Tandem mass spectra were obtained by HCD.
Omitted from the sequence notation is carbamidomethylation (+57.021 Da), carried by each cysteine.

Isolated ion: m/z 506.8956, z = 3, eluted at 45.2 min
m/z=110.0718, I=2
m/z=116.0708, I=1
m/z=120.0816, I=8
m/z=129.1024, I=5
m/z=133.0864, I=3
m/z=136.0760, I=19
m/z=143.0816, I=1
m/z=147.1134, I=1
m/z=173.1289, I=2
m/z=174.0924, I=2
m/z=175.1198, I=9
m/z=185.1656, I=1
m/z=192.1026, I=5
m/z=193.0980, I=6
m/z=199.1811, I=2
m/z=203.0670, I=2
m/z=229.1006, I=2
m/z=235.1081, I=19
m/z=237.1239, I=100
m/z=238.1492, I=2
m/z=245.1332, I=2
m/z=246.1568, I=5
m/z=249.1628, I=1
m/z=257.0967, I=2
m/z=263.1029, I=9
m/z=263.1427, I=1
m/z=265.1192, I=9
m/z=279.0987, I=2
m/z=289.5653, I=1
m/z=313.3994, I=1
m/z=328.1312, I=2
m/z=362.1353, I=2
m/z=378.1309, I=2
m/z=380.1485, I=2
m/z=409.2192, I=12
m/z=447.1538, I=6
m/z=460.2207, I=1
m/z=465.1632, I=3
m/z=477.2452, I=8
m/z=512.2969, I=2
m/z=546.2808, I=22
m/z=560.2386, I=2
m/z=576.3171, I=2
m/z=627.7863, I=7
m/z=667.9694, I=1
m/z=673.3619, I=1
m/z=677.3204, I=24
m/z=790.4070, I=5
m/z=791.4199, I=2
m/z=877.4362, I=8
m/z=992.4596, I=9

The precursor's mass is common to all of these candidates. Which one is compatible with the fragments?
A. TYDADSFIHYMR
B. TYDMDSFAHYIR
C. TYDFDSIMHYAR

It is C, TYDFDSIMHYAR.

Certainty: almost certain, 99%
Interpreted peaks: 237.1239 is a2 | 677.3204 is y5 | 546.2808 is y4 | 136.0760 is imm. Y | 235.1081 is int. YA | 409.2192 is y3 | 263.1029 is int. DF | 265.1192 is b2 | 175.1198 is y1 | 992.4596 is y8 | 120.0816 is imm. F | 877.4362 is y7 | 627.7863 is y10++ | 790.4070 is y6 | 246.1568 is y2 | 465.1632 is int. DFDS | 279.0987 is int. YD | 380.1485 is b3 | 203.0670 is int. DS | 378.1309 is int. DFD | 110.0718 is imm. H | 362.1353 is b3-H2O | 245.1332 is int. IM